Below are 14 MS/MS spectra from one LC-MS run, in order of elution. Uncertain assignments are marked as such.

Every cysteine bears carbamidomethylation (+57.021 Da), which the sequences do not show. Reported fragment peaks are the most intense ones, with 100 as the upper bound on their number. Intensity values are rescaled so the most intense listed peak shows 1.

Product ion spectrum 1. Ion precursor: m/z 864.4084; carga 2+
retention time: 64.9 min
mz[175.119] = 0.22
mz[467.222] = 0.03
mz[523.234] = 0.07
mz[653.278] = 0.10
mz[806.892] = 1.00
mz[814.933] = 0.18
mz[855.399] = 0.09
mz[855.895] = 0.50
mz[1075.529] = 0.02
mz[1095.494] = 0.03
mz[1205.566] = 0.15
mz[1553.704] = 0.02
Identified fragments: {"y14^2": 806.892, "prec-NH3^2": 855.895, "y1": 175.119, "y10": 1205.566, "y5": 653.278, "prec-H2O^2": 855.399, "b5": 523.234, "y3": 467.222, "b14": 1553.704, "b10": 1075.529}
Ranked matches:
- DGGHRPNVIEGEYER [high]
Chemical formula: C72H110N24O26
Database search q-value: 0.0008

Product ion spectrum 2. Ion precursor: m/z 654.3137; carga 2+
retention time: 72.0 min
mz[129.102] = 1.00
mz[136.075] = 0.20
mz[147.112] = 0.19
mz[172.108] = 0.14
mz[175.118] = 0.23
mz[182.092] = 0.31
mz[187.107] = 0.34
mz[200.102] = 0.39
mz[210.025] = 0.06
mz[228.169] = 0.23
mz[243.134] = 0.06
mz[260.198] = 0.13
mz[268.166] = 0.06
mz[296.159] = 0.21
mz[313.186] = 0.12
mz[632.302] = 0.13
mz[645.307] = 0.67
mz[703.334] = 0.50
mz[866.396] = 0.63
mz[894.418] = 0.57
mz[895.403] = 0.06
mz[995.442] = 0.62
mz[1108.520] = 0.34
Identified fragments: {"prec-H2O^2": 645.307, "y7": 866.396, "y8": 995.442, "y6": 703.334, "b2": 200.102, "y9": 1108.520, "b2-H2O": 182.092, "y1": 175.118, "b3-NH3": 296.159, "imm. Y": 136.075, "a2": 172.108, "y5": 632.302, "b3": 313.186, "internal IE": 243.134}
Ranked matches:
- QAIEYAQEAER [very high]
Chemical formula: C55H86N16O21
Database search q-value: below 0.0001

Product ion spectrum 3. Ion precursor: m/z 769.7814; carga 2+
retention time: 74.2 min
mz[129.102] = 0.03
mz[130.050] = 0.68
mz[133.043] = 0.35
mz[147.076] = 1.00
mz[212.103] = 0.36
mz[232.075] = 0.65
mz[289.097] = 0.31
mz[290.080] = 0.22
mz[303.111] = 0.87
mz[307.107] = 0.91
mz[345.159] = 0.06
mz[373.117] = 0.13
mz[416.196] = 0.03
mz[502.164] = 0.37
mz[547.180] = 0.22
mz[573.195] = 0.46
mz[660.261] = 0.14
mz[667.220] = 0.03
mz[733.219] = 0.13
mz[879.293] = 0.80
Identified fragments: {"y1": 147.076, "y2": 307.107, "b3": 303.111, "y7": 879.293, "y1-NH3": 130.050, "b2": 232.075, "internal PDCEA": 573.195, "imm. C(cam)": 133.043, "y2-H2O": 289.097, "y2-NH3": 290.080, "b6": 660.261, "internal PDC": 373.117, "internal CAI": 345.159, "y5": 667.220, "b4": 416.196}
Ranked matches:
- ACAIDEPDCEACQ [very high]
Chemical formula: C58H91N17O26S3
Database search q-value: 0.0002

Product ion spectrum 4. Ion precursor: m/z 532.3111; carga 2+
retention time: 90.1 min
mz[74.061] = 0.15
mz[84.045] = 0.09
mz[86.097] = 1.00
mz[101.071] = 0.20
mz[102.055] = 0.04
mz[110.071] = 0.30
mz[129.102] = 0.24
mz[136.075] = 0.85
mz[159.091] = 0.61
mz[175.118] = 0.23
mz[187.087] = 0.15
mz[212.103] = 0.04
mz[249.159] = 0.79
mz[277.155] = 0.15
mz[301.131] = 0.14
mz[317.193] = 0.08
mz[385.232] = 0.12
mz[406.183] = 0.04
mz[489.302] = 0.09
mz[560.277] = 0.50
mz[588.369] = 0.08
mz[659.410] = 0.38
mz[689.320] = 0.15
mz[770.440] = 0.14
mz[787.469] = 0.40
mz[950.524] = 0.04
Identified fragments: {"imm. L/I": 86.097, "imm. Y": 136.075, "a2": 249.159, "y8": 787.469, "y7": 659.410, "y1-H2O": 129.102, "imm. Q": 101.071, "imm. T": 74.061, "b2": 277.155, "y8-NH3": 770.440, "y8-H2O^2": 385.232, "y5": 489.302, "imm. Q-NH3": 84.045, "y6": 588.369, "y9": 950.524}
Ranked matches:
- IYQAVTLGAK [very high]
Chemical formula: C49H82N12O14
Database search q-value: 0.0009

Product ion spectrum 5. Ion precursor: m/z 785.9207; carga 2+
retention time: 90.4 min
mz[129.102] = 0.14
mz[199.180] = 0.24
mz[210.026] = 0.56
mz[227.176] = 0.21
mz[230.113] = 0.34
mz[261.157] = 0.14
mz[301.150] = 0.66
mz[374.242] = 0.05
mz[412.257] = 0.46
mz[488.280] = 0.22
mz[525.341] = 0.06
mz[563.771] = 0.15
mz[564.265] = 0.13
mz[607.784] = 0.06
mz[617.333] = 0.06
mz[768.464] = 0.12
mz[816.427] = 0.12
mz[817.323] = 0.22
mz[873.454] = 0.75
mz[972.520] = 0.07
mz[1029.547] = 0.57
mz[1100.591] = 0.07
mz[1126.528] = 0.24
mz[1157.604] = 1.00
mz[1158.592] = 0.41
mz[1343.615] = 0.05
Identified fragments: {"y15": 1157.604, "y11": 873.454, "b4": 301.150, "y13": 1029.547, "b3": 230.113, "y10": 816.427, "y12": 972.520, "y14": 1100.591, "y7": 617.333}
Ranked matches:
- TGAAIGAGVGGAAGSAVGAR [high]
Chemical formula: C64H111N23O23
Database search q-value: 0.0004

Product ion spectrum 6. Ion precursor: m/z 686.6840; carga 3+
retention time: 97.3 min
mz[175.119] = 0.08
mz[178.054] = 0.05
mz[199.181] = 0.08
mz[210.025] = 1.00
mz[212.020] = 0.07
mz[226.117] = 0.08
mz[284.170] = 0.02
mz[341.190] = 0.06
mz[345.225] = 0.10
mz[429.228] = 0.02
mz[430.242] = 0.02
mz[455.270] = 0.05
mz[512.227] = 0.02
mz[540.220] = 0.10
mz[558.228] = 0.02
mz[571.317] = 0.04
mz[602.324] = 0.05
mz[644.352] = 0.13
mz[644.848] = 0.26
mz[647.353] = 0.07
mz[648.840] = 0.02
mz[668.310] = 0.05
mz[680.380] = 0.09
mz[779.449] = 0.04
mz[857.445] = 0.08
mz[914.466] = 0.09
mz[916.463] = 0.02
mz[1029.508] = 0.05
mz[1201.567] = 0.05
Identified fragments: {"y3": 345.225, "y10": 914.466, "b6": 680.380, "y9": 857.445, "y1": 175.119, "y11": 1029.508, "b4": 455.270, "y6": 602.324, "b7": 779.449, "y9^2": 429.228}
Ranked matches:
- VRQAPQVSYDGPGTAADGLR [high]
Chemical formula: C87H140N28O30
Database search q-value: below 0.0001

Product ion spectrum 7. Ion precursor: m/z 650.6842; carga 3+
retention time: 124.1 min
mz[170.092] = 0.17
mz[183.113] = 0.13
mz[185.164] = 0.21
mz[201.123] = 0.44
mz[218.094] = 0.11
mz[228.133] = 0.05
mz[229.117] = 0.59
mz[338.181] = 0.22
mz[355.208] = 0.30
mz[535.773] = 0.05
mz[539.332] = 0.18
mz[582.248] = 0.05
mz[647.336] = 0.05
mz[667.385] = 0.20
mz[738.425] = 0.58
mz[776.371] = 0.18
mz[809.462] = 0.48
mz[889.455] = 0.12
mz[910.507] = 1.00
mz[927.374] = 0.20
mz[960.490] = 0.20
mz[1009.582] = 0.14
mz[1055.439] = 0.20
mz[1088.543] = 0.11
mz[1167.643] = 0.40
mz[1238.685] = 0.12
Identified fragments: {"y9": 910.507, "b2": 229.117, "y7": 738.425, "y8": 809.462, "a2": 201.123, "y12": 1167.643, "y3": 355.208, "y3-NH3": 338.181, "y6": 667.385, "y5": 539.332, "y10": 1009.582, "y13": 1238.685, "internal LN": 228.133}
Ranked matches:
- LDLNGQAAGTVTAAQALHAK [very high]
Chemical formula: C83H140N26O28
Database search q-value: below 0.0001

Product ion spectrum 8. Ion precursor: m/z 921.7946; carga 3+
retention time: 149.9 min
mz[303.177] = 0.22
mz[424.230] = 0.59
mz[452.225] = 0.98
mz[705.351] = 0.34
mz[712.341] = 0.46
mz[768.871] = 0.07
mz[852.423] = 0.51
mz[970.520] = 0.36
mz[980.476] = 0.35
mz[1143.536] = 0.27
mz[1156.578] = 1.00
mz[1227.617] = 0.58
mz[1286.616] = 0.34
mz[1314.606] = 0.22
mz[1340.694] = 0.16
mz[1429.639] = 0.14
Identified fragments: {"y21^2": 1156.578, "b5": 452.225, "a5": 424.230, "y11": 1227.617, "b14^2": 712.341, "y9": 970.520, "b13": 1286.616, "y12": 1340.694, "b15^2": 768.871}
Ranked matches:
- AVSGHPVGAYFEAHIEQGPILEDQAK [low]
Likely interfering peptide: YTFDGNYQFSDTVAGR [z=2] - y3 303.177, y7 705.351, y8 852.423, y9 980.476, y10 1143.536, y12 1314.606, y13 1429.639

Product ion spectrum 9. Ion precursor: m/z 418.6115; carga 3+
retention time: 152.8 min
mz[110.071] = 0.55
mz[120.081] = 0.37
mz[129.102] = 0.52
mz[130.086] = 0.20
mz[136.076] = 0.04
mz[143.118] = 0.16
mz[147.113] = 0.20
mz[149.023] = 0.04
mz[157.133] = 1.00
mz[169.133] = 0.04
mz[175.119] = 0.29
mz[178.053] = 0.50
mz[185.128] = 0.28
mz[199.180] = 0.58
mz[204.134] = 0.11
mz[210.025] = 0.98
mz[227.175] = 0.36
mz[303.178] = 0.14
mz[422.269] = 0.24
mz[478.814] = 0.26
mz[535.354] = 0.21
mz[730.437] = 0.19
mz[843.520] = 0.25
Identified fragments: {"a2": 157.133, "y1-H2O": 129.102, "b2": 185.128, "y9^2": 478.814, "y8": 843.520, "y8^2": 422.269, "y10^2": 535.354, "y1-NH3": 130.086, "y1": 147.113, "y7": 730.437}
Ranked matches:
- ALLLLDKAGVIK [high]
Chemical formula: C59H108N14O15
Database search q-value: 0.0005

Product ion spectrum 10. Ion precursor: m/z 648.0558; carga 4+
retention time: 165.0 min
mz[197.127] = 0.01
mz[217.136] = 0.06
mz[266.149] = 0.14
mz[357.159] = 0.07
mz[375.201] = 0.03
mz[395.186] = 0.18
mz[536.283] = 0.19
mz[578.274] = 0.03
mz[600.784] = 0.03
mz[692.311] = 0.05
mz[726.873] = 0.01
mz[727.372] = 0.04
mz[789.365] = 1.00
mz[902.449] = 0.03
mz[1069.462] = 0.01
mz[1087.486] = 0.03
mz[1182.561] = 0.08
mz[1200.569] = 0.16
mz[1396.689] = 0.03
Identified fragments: {"y7": 789.365, "y7^2": 395.186, "b11": 1200.569, "b11-H2O": 1182.561, "internal PVC": 357.159, "a2": 217.136, "y6": 692.311, "b10": 1087.486, "b13": 1396.689, "y5": 578.274, "b11^2": 600.784, "y8": 902.449, "internal PV": 197.127}
Ranked matches:
- IMDYPTHAASLPVCMIPNCAATR [high]
Chemical formula: C110H177N31O33S4
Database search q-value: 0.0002

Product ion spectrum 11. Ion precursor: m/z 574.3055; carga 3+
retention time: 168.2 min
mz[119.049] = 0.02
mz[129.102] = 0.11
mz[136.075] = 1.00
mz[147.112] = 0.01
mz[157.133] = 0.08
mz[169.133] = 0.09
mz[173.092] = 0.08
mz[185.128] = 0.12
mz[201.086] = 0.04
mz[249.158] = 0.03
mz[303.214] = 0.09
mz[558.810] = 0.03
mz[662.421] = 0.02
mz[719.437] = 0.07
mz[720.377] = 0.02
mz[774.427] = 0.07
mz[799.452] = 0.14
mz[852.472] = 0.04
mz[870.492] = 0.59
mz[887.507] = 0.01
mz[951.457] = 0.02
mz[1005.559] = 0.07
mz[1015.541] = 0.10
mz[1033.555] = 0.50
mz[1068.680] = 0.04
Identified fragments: {"imm. Y": 136.075, "y7-NH3": 870.492, "y2": 303.214, "a2": 173.092, "y6": 774.427, "b2": 201.086, "y9^2": 558.810, "y7": 887.507}
Ranked matches:
- AEQYLTQLGLWDKR [high]
Chemical formula: C78H121N21O23
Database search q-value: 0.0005

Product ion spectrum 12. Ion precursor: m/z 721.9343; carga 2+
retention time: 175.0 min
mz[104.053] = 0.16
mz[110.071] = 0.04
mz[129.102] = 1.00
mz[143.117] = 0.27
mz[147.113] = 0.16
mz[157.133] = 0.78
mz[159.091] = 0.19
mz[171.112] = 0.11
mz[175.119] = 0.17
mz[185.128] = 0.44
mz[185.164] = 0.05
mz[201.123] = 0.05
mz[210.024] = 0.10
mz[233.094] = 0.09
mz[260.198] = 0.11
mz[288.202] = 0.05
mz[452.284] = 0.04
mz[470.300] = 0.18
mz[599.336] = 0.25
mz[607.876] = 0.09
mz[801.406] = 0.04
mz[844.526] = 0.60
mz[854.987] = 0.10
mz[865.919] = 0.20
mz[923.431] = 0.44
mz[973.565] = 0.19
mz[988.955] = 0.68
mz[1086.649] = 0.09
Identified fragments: {"y1-H2O": 129.102, "y7": 844.526, "b5": 599.336, "y8": 973.565, "b4": 470.300, "y1": 147.113, "y2": 260.198, "y9": 1086.649, "y10^2": 607.876, "a2": 201.123, "b4-H2O": 452.284}
Ranked matches:
- LDKLEPFLVQLK [very high]
Chemical formula: C69H115N15O18
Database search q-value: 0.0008

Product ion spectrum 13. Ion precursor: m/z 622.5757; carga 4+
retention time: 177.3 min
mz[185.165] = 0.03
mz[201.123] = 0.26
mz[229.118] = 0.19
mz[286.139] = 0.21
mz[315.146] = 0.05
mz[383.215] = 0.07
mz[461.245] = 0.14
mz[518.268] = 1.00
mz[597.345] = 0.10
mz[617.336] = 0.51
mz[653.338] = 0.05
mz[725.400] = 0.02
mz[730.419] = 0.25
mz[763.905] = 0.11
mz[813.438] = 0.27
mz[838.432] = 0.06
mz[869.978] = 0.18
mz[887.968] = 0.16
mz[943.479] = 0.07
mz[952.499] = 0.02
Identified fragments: {"a2": 201.123, "b3": 286.139, "b2": 229.118, "y16^2": 887.968, "y5": 597.345, "y17-NH3^2": 943.479, "y3": 383.215, "y15^2": 838.432, "y12^2": 653.338, "y6": 725.400}
Ranked matches:
- VEGLWQVELQHADGSLQTIHAR [high]
Chemical formula: C109H171N33O34
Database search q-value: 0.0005

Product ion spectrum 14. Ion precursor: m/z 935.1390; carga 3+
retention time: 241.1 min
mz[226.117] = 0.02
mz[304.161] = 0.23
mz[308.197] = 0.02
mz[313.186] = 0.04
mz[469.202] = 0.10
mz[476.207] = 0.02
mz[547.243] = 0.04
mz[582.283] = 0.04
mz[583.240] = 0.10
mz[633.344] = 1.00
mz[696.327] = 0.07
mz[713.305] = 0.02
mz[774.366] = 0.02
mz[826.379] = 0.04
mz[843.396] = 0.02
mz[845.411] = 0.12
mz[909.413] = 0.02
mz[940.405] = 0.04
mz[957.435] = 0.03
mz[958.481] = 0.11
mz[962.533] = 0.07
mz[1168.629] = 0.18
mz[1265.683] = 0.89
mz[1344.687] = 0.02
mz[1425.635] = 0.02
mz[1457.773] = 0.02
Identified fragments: {"y12^2": 633.344, "y12": 1265.683, "y2": 304.161, "y11": 1168.629, "y8": 845.411, "y9": 958.481, "internal PQNE": 469.202, "internal LAQ": 313.186, "y5": 547.243, "b9-NH3": 940.405, "internal PQNEL": 582.283, "b8-NH3": 826.379, "b9": 957.435, "internal LPP": 308.197, "b8": 843.396, "y7": 774.366, "internal PQ": 226.117, "b13": 1425.635, "y4": 476.207}
Ranked matches:
- TANEGWAINPQNELPPILAQVAGDER [high]
Chemical formula: C122H191N35O41
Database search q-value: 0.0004

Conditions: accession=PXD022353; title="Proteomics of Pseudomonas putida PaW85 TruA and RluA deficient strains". The sample is from Pseudomonas putida KT2440. Conditions of this sample: strain: PaW85 (KT2440 isogenic); material: whole cells; genotype: wild type; medium: M9 glucose + casamino acids; time: mid-log phase. The protein sample was treated with trypsin for digestion. Measurements were performed with LTQ Orbitrap XL as the instrument.